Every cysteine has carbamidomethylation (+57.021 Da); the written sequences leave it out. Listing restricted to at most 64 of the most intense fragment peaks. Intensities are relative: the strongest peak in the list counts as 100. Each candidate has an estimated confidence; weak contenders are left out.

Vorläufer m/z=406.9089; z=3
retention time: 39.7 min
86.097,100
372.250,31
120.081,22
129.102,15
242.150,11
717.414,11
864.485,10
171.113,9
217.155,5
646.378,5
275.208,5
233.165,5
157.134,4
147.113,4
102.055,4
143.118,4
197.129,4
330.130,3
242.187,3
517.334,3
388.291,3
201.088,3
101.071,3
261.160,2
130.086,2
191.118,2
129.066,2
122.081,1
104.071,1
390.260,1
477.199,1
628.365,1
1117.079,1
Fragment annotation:
147.113: y1 +K
275.208: y2 +K
388.291: y3 +L
517.334: y4 +E
646.378: y5 +E
717.414: y6 +A
864.485: y7 +F
171.113: b2 +LG
242.150: b3 +A
129.102: y1-H2O
130.086: y1-NH3
628.365: y5-H2O
143.118: a2
101.071: internal-GA-CO
129.066: internal-GA
201.088: internal-AE
233.165: internal-LF-CO
242.187: internal-LK
261.160: internal-LF
330.130: internal-AEE
477.199: internal-FAEE
86.097: immonium L/I
102.055: immonium E
120.081: immonium F
Call: LGALFAEELKK (high)
Modified residues: none | Calculated mass: 1217.7020 Da | Precursor mass error: +2.4 ppm | Bond coverage: 9 of 10 | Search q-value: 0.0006 | Taxon: Helicobacter pylori | Order not fixed by the main ion series: L1-G2

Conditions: The peptides result from digestion with trypsin.